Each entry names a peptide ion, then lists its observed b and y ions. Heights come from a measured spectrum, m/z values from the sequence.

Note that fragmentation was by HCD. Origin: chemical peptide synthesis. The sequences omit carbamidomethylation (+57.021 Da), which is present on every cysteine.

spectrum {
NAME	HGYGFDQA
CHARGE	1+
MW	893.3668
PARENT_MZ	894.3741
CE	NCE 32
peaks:
(195.09,999) b2
(677.27,979) b6
(358.15,659) b3
(562.24,460) b5
(415.17,340) b4
(805.33,310) b7
(700.29,170) y6
(218.11,160) y2
(757.32,140) y7
(333.14,100) y3
}

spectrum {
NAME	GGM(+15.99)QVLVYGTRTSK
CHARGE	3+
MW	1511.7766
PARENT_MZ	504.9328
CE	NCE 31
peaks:
(812.43,999) y7
(649.36,549) y6
(512.79,509) y9++
(406.72,430) y7++
(911.49,380) y8
(456.25,310) y8++
(562.33,260) y10++
(626.36,260) y11++
(262.09,230) b3
(147.11,220) y1
(1024.58,220) y9
(489.21,110) b5
(390.14,90) b4
(325.19,70) y6++
(699.87,70) y12++
(592.34,60) y5
(115.05,20) b2
(234.14,20) y2
}

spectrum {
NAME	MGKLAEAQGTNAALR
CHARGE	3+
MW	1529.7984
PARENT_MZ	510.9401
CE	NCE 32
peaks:
(702.39,999) y7
(544.32,490) y5
(430.28,310) y4
(359.24,250) y3
(645.37,230) y6
(701.37,220) b7
(630.33,170) b6
(175.12,150) y1
(288.20,110) y2
(830.45,110) y8
(351.19,100) b7++
(501.29,100) b5
(700.39,100) y14++
(317.16,60) b3
(829.42,40) b8
(886.45,40) b9
(901.48,40) y9
(1101.56,40) y11
(189.07,30) b2
(415.22,30) b8++
(315.67,20) b6++
(415.73,20) y8++
(443.73,20) b9++
(671.88,20) y13++
(272.66,10) y5++
(1214.65,10) y12
}

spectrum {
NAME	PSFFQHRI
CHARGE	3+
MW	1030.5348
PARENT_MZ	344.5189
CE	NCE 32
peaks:
(700.39,999) y5
(425.26,889) y3
(553.32,719) y4
(185.09,320) b2
(288.20,300) y2
(132.10,280) y1
(332.16,170) b3
(213.13,110) y3++
(350.70,110) y5++
(467.75,40) y7++
(847.46,40) y6
}

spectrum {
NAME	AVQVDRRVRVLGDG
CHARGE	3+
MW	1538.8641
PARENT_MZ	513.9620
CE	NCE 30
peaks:
(299.17,999) b3
(513.27,999) b5
}

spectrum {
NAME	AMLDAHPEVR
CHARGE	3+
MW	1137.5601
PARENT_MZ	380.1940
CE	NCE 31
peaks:
(500.28,999) y4
(274.19,300) y2
(319.17,160) y5++
(468.75,130) y8++
(412.21,120) y7++
(708.38,110) y6
(823.41,110) y7
(175.12,100) y1
(637.34,90) y5
(354.69,70) y6++
(203.08,60) b2
(250.65,50) y4++
(403.23,40) y3
(534.27,20) y9++
(936.49,10) y8
}

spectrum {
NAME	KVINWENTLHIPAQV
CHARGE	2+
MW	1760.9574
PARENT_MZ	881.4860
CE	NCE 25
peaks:
(414.23,999) y4
(1348.74,360) b11
(822.95,260) b14++
(674.87,120) b11++
(527.32,110) y5
(1235.65,110) b10
(246.14,100) y2
(618.33,100) b10++
(758.92,90) b13++
(1098.59,60) b9
(341.25,50) b3
(664.38,50) y6
(1121.59,40) y10
(641.38,30) b5
(723.40,30) b12++
(770.42,30) b6
(992.55,30) y9
(228.17,20) b2
(317.18,20) y3
(767.90,20) y13++
(777.46,20) y7
(817.44,20) y14++
(878.51,20) y8
(985.51,20) b8
(1307.67,20) y11
(1421.72,20) y12
(455.30,10) b4
}

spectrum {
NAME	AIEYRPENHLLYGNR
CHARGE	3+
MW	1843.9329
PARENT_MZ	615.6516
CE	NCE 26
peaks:
(830.91,999) y13++
(622.33,819) y5
(555.77,699) b9++
(612.31,569) b10++
(509.25,340) y4
(735.41,250) y6
(766.39,220) y12++
(668.85,210) b11++
(973.47,180) b8
(185.13,140) b2
(493.76,90) y8++
(859.43,80) b7
(1110.53,80) b9
(346.18,70) y3
(436.74,70) y7++
(606.81,60) y10++
(684.86,40) y11++
(887.46,40) y14++
(633.34,30) b5
(750.39,30) b12++
(175.12,20) y1
(314.17,20) b3
(778.90,10) b13++
(835.92,10) b14++
}

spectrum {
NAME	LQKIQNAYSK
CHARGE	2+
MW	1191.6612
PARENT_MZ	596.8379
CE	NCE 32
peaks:
(951.53,999) y8
(823.43,709) y7
(242.15,539) b2
(476.27,500) y8++
(710.35,400) y6
(234.14,300) y2
(582.29,190) y5
(483.33,160) b4
(147.11,140) y1
(397.21,140) y3
(468.25,120) y4
(540.30,120) y9++
(370.24,90) b3
(796.47,50) b7
(959.53,40) b8
(1079.58,30) y9
(523.79,20) b9++
(611.39,20) b5
(1046.56,20) b9
(398.74,10) b7++
}

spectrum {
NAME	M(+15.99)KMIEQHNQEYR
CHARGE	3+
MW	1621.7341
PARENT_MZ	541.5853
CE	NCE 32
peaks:
(674.31,999) y10++
(709.33,819) y5
(608.79,729) y9++
(520.26,599) b4
(338.18,579) y2
(423.70,370) y6++
(595.28,370) y4
(846.39,320) y6
(552.25,310) y8++
(276.14,200) b2
(407.18,180) b3
(738.36,180) y11++
(467.22,170) y3
(487.73,160) y7++
(175.12,140) y1
(1103.49,140) y8
(514.74,120) b8++
(974.44,120) y7
(649.30,90) b5
(777.36,90) b6
(457.71,80) b7++
(643.29,80) b10++
(1216.57,50) y9
(578.77,30) b9++
(355.17,10) y5++
}

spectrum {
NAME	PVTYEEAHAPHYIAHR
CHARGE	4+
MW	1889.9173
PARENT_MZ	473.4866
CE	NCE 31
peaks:
(893.47,999) y7
(383.21,967) y3
(496.30,723) y4
(715.85,648) y12++
(175.12,542) y1
(659.36,478) y5
(197.13,446) b2
(565.61,330) y14+++
(651.33,319) y11++
(797.38,308) y13++
(616.79,298) b11++
(551.29,287) y9++
(586.81,287) y10++
(531.92,266) y13+++
(447.24,223) y7++
(964.51,223) y8
(398.71,191) y6++
(482.76,191) y8++
(298.18,170) b3
(312.18,159) y2
(330.18,138) y5++
(499.73,138) b9++
(590.28,128) b5
(847.91,128) y14++
(367.86,96) y9+++
(411.53,96) b11+++
(464.21,96) b8++
(598.63,96) y15+++
(998.46,85) b9
(796.42,74) y6
(461.24,64) b4
(548.26,64) b10++
(391.54,53) y10+++
(790.38,53) b14++
(248.65,42) y4++
(434.55,42) y11+++
(477.57,32) y12+++
(927.42,32) b8
(1101.57,32) y9
}